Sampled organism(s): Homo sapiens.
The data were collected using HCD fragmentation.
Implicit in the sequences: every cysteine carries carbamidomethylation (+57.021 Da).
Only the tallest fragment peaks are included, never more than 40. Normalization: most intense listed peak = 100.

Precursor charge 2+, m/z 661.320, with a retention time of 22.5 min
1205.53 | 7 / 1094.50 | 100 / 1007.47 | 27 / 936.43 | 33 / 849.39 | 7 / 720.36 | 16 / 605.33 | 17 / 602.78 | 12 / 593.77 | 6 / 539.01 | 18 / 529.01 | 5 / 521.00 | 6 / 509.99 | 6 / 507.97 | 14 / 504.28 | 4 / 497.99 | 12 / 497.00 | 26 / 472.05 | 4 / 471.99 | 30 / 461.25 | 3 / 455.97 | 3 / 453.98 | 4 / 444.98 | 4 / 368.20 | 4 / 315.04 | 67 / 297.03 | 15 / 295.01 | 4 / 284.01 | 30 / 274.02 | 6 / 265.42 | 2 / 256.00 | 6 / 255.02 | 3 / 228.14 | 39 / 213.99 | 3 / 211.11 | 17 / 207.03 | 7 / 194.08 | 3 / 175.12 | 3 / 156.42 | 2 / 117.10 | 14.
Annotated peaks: [(175.12, "y_1"), (504.28, "y_4"), (605.33, "y_5"), (720.36, "y_6"), (849.39, "y_7"), (936.43, "y_8"), (1007.47, "y_9"), (1094.50, "y_10"), (228.14, "b_2"), (1205.53, "y_11-17"), (602.78, "y_11-18^2"), (211.11, "b_2-17"), (368.20, "b_4-18")]
Best match: VQSASEDTVTER (99%)
Formula: C52H88N16O24 | Monoisotopic mass: 1320.6157 Da | Matched intensity: 48% | Cleavages seen: 8 of 11 | Species: Homo sapiens | Observed mass: 1320.625 Da | Order not shown by the fragments: V1-Q2, V9-E11